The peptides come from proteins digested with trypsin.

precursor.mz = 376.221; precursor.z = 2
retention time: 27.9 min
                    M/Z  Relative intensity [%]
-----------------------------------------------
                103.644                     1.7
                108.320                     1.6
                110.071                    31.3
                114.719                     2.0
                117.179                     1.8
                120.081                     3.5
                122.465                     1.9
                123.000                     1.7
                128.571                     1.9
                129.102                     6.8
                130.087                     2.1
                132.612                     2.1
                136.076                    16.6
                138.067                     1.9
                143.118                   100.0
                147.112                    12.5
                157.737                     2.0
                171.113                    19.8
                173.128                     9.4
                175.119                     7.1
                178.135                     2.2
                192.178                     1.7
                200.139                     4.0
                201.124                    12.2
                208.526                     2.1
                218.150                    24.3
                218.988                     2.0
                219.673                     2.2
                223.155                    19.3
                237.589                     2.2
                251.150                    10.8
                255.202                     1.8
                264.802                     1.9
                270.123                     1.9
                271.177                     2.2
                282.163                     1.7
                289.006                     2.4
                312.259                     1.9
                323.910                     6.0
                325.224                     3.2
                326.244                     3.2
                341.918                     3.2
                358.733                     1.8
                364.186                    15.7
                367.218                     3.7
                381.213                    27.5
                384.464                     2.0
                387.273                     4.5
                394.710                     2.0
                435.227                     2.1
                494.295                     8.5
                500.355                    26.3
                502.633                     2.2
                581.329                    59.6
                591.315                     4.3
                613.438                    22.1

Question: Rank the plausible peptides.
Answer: GLSLYAK
Certainty: 0.95

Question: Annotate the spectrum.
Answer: 129.102 y1-H2O | 130.087 y1-NH3 | 136.076 Imm-Y | 143.118 a2 | 147.112 y1 | 171.113 b2 | 200.139 y2-H2O | 201.124 y2-NH3 | 218.150 y2 | 282.163 y5-H2O++ | 364.186 y3-NH3 | 367.218 p-H2O++ | 381.213 y3 | 435.227 internal SLYA | 494.295 y4 | 581.329 y5

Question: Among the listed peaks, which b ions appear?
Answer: b2.

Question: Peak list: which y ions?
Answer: y1, y2, y3, y4 and y5.